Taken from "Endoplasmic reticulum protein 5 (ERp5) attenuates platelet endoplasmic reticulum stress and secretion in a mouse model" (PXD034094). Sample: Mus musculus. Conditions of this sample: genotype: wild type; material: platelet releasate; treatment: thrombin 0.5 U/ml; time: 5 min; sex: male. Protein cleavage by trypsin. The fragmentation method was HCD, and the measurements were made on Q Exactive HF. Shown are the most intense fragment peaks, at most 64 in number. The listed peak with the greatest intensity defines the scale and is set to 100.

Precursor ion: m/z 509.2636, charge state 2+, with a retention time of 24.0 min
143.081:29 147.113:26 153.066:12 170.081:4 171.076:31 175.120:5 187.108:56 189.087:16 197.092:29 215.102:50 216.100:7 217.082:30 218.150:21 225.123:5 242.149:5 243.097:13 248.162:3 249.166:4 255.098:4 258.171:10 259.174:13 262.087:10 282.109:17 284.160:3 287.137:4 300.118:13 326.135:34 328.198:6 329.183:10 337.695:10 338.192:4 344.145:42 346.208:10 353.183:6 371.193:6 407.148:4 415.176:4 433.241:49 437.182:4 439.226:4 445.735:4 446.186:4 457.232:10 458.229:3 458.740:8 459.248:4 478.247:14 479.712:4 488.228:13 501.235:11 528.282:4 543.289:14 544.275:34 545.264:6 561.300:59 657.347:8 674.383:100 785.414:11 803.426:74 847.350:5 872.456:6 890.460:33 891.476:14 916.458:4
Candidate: [Delta:H(2)C(2)]-TSEIQSQAK
Estimated confidence: 0.85
Other possibilities: anything else (prob. 0.15)
PTMs: an acetaldehyde adduct on the N-terminus
Precursor error: -1.2 ppm
Bond coverage: 8 of 8
Species: Mus musculus
Precursor neutral mass: 1016.513 Da
Fragment annotation: y1 at 147.11, a2 at 187.11, internal-SE-CO at 189.09, b2-H2O at 197.09, b2 at 215.10, internal-QS at 216.10, internal-SE at 217.08, y2 at 218.15, internal-IQ at 242.15, internal-SQA at 287.14, b3-H2O at 326.14, y3-H2O at 328.20, y3-NH3 at 329.18, y6++ at 337.70, b3 at 344.15, y3 at 346.21, internal-EIQ-H2O at 353.18, internal-EIQ at 371.19, y4 at 433.24, y8++ at 445.74, b4 at 457.23, y5-H2O at 543.29, y5-NH3 at 544.28, y5 at 561.30, y6 at 674.38, y7-H2O at 785.41, y7 at 803.43, y8 at 890.46